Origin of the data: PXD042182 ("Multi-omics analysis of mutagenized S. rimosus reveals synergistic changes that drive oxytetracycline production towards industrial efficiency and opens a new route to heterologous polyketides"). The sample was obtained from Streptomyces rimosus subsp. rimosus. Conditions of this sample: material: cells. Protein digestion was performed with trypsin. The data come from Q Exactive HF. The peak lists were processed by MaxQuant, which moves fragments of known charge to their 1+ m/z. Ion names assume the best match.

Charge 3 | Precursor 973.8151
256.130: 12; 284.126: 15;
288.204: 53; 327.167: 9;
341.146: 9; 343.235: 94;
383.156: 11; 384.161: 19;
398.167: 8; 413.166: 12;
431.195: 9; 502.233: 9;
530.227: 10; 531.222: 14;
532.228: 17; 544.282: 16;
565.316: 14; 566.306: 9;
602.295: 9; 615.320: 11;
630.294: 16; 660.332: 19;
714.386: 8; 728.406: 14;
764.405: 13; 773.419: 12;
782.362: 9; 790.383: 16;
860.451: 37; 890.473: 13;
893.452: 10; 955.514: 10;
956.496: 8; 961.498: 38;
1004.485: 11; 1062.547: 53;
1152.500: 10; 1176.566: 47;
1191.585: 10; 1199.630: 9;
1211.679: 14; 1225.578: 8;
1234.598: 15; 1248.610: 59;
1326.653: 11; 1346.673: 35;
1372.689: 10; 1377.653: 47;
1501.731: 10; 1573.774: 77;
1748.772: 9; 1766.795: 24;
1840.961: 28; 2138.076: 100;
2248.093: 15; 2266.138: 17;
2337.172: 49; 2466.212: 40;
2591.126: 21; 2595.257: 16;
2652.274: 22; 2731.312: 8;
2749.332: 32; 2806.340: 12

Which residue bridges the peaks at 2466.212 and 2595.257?
The gap is 129.045, which matches glutamate (E), residue mass 129.043.

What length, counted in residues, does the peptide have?
Residues: 27.

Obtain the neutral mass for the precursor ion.
2918.423 Da, where the mass equals 3 times (m/z − 1.00728).

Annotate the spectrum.
int. PGE at 284.126, int. GPGE at 341.146, int. PGEE at 413.166, y5 at 660.332, y6 at 773.419, y7 at 860.451, y8 at 961.498, y9 at 1062.547, y10 at 1191.585, y11 at 1248.610, y24(2+) at 1326.653, b13 at 1346.673, y12 at 1377.653, y14 at 1573.774, y19 at 2138.076, y20 at 2266.138, y21 at 2337.172, y22 at 2466.212, y23 at 2595.257, y24 at 2652.274, y25-H2O at 2731.312, y25 at 2749.332, y26 at 2806.340

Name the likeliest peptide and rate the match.
1) LGPGEEAQPRPVDPVEGETTSLEEQVR (99%)

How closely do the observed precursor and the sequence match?
The theoretical value, m/z 973.8159, yields a relative error of -0.8 ppm.